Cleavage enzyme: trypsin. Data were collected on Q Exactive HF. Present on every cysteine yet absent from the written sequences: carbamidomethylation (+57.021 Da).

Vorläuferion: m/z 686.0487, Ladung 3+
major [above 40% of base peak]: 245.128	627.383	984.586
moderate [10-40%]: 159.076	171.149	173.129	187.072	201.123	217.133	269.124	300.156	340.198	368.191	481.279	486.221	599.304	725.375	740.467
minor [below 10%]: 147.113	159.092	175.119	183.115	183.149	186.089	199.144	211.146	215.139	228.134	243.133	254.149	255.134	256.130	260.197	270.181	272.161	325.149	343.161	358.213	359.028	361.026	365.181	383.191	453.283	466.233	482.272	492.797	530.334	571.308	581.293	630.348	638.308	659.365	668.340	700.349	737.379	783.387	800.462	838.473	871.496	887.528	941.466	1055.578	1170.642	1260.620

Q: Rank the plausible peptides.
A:
1) DAIEGITTASIPFIPGNVLK (0.99)

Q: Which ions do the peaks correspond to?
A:
* 147.113 = y1
* 159.076 = a2
* 173.129 = int SI-28
* 183.115 = int SI-18
* 183.149 = int IP-28
* 187.072 = b2
* 201.123 = int SI
* 211.146 = int IP
* 215.139 = int IT
* 217.133 = int PF-28
* 243.133 = int IE
* 245.128 = int PF
* 260.197 = y2
* 269.124 = int PGN
* 272.161 = a3
* 300.156 = b3
* 358.213 = int IPF
* 368.191 = int PGNV
* 481.279 = int PGNVL
* 486.221 = b5
* 492.797 = y9^2
* 530.334 = y5
* 571.308 = a6
* 581.293 = b6-18
* 599.304 = b6
* 627.383 = y6
* 700.349 = b7
* 740.467 = y7
* 783.387 = b8-18
* 887.528 = y8
* 941.466 = b10-18
* 984.586 = y9

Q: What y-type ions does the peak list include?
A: y1, y2, y5, y6, y7, y8 and y9.